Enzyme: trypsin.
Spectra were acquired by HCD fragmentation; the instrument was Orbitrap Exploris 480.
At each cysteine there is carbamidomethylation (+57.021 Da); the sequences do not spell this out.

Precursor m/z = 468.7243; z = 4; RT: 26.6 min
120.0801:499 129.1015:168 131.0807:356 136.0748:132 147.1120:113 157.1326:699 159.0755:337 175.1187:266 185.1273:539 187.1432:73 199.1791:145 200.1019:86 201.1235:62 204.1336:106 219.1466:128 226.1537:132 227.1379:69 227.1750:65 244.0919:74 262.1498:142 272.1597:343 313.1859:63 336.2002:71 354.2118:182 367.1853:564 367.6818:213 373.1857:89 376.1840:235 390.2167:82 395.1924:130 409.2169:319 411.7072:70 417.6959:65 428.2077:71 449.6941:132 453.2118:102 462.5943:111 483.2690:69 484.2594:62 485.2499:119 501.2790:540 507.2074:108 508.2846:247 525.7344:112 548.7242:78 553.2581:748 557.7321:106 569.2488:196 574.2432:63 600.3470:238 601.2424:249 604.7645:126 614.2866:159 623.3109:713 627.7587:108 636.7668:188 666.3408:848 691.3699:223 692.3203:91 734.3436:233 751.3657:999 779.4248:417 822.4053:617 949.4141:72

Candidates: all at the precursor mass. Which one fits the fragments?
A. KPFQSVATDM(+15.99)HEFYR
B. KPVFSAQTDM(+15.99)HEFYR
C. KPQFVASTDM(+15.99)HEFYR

Option C.

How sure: 0.99
Interpreted peaks: 120.08: imm. F | 136.07: imm. Y | 175.12: y1 | 226.15: b2 | 336.20: b6^2 | 354.21: b3 | 373.19: int(PQF) | 376.18: y5^2 | 417.70: y6-64^2 | 449.69: y6^2 | 483.27: b4-18 | 484.26: b4-17 | 485.25: y3 | 501.28: b4 | 507.21: y7^2 | 525.73: y8-64^2 | 548.72: y8-18^2 | 557.73: y8^2 | 569.25: y9-64^2 | 600.35: b5 | 601.24: y9^2 | 604.76: y10-64^2 | 614.29: y4 | 627.76: y10-18^2 | 636.77: y10^2 | 949.41: y7-64